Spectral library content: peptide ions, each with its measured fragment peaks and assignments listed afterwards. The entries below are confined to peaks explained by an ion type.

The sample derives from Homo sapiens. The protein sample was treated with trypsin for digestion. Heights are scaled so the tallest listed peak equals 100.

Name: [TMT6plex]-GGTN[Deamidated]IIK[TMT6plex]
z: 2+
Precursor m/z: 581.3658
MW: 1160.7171
# mz	INTENSITY %	annotation
560.289	100	b(4)
230.170	77	tag ion
376.277	49	y(1)
673.366	40	b(5)
602.442	13	y(3)
786.461	12	b(6)
489.358	8	y(2)
287.190	7	b(1)
//
How sure: probable, 95%

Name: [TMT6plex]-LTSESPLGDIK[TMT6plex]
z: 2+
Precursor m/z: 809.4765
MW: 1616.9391
# mz	INTENSITY %	annotation
230.170	100	tag ion
489.361	54	y(2)
376.276	22	y(1)
660.379	22	b(4)
871.539	17	y(6)
1087.620	13	y(8)
343.252	12	b(1)
1129.595	12	b(9)
315.259	12	a(1)
531.336	10	b(3)
//
How sure: confident, 99%

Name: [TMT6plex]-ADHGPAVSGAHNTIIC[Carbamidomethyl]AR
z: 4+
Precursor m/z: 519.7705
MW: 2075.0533
# mz	INTENSITY %	annotation
110.072	100	imm H
416.234	49	b(2)
610.314	28	b(4)
553.293	22	b(3)
525.298	20	a(3)
847.446	18	y(7)
733.401	13	y(6)
778.403	12	b(6)
632.355	12	y(5)
169.097	10	int PA
175.119	10	y(1)
141.102	8	int PA-CO
230.170	8	tag ion
155.081	7	int GP
406.186	7	y(3)
226.118	7	int GPA
389.160	6	y(3)-NH3
511.265	6	b(9)^2
984.510	5	y(8)
830.420	5	y(7)-NH3
1003.511	5	b(9)-H2O
301.208	5	b(1)
353.156	4	int HNT
252.110	4	int HN
1199.594	4	y(11)
354.187	4	b(5)^2
439.243	3	b(7)^2
216.098	3	int NT
158.093	3	y(1)-NH3
246.156	3	y(2)
546.787	3	b(10)^2
829.437	3	y(7)-H2O
232.075	3	int C[Carbamidomethyl]A
274.122	2	int IC[Carbamidomethyl]
1112.558	2	y(10)
473.750	2	b(8)-H2O^2
229.130	2	y(2)-NH3
133.043	2	imm C(cam)
967.483	2	y(8)-NH3
273.212	2	a(1)
112.087	2	imm R-NH3
204.080	2	int C[Carbamidomethyl]A-CO
592.303	2	b(4)-H2O
215.139	2	int TI
329.184	2	int NTI
209.104	2	int AH
198.088	2	int NT-H2O
244.128	2	int VSG
//
How sure: confident, 99%

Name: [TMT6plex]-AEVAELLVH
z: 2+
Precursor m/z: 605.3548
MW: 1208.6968
# mz	INTENSITY %	annotation
156.077	100	y(1)
110.071	55	imm H
729.402	53	b(5)
230.170	42	tag ion
842.484	39	b(6)
955.562	10	b(7)
600.359	10	b(4)
430.251	9	b(2)
//
How sure: confident, 99%

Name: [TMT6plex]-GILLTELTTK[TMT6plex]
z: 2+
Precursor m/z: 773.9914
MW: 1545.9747
# mz	INTENSITY %	annotation
230.170	100	tag ion
400.276	96	b(2)
513.360	95	b(3)
372.281	62	a(2)
287.192	58	b(1)
626.444	53	b(4)
921.546	52	y(6)
856.534	51	b(6)
578.371	45	y(3)
376.276	44	y(1)
477.323	35	y(2)
691.455	34	y(4)
969.621	33	b(7)
727.492	28	b(5)
1034.629	28	y(7)
820.499	23	y(5)
1147.714	21	y(8)
485.364	16	a(3)
1070.665	15	b(8)
598.448	12	a(4)
838.523	10	b(6)-H2O
259.196	9	a(1)
709.480	8	b(5)-H2O
1052.655	6	b(8)-H2O
1153.712	5	b(9)-H2O
699.499	5	a(5)
802.493	5	y(5)-H2O
231.097	4	int TE
344.181	4	int LTE
903.530	2	y(6)-H2O
764.992	2	p-H2O^2
457.269	2	int LLTE
560.361	2	y(3)-H2O
1260.792	2	y(9)
326.171	2	int LTE-H2O
227.177	2	int IL
199.180	2	int IL-CO
//
How sure: confident, 99%